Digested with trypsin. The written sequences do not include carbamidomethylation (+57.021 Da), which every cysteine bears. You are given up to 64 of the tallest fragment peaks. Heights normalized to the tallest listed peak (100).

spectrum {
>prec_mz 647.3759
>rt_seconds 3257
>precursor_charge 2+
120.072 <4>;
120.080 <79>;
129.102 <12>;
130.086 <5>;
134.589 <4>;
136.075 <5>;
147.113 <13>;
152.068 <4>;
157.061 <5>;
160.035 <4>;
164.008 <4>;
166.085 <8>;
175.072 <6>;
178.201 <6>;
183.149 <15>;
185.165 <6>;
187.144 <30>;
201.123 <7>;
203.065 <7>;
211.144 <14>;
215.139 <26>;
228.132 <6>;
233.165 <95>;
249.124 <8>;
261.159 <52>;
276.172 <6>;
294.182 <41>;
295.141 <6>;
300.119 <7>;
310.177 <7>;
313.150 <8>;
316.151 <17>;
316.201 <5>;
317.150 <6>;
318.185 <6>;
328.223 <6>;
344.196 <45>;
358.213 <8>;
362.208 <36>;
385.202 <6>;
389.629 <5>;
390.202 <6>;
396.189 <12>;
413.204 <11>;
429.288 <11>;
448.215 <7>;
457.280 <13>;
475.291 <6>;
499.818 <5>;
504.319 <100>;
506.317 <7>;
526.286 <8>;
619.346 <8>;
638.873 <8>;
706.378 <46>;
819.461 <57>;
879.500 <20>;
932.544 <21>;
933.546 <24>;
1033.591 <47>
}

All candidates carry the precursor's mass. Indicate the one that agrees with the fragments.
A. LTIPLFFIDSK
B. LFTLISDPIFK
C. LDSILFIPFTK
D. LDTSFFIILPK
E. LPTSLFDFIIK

Answer: B
Counting the matched b and y ions gives 3 for A, 12 for B, 2 for C, 1 for D and 2 for E.

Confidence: secure
Peak annotations:
120.08	Imm-F
129.10	y1-H2O
130.09	y1-NH3
147.11	y1
175.07	internal SD-CO
183.15	internal PI-CO
187.14	internal TL-CO
201.12	internal IS
203.07	internal SD
211.14	internal PI
215.14	internal TL
233.17	a2
249.12	internal FT
261.16	b2
276.17	y2-H2O
294.18	y2
300.12	internal SDP
310.18	y5 2+
316.15	internal ISD
328.22	internal TLI
344.20	b3-H2O
358.21	internal PIF
362.21	b3
413.20	internal ISDP
457.28	b4-H2O
475.29	b4
504.32	y4
619.35	y5
706.38	y6
819.46	y7
932.54	y8
933.55	y8 isotope
1033.59	y9